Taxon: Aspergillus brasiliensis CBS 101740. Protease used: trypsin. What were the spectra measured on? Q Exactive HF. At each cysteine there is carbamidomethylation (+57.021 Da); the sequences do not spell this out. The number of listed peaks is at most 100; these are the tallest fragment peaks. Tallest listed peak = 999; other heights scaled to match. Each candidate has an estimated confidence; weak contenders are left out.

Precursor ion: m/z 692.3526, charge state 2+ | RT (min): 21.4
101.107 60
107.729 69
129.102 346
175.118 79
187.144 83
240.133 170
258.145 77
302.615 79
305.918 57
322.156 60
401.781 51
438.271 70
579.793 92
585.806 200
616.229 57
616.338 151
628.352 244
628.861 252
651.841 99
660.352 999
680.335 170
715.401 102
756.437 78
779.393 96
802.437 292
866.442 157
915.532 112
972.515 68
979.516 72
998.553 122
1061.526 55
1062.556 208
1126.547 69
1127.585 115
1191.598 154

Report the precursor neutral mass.
It comes to 1382.691 Da, via (m/z − 1.00728) × 2.

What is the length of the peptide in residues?
12 amino acid residues.

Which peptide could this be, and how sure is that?
KEM(ox)LSVSGTIM(ox)R - secure

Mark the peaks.
660.352: precursor-CH4SO++
802.437: y(8)-CH4SO
1062.556: b(10)
680.335: y(6)
240.133: b(2)-H2O
866.442: y(8)
1191.598: b(11)-H2O
616.338: y(6)-CH4SO
998.553: b(10)-CH4SO
779.393: y(7)
175.118: y(1)
258.145: b(2)
979.516: y(9)
1126.547: y(10)
101.107: a(1)
322.156: y(2)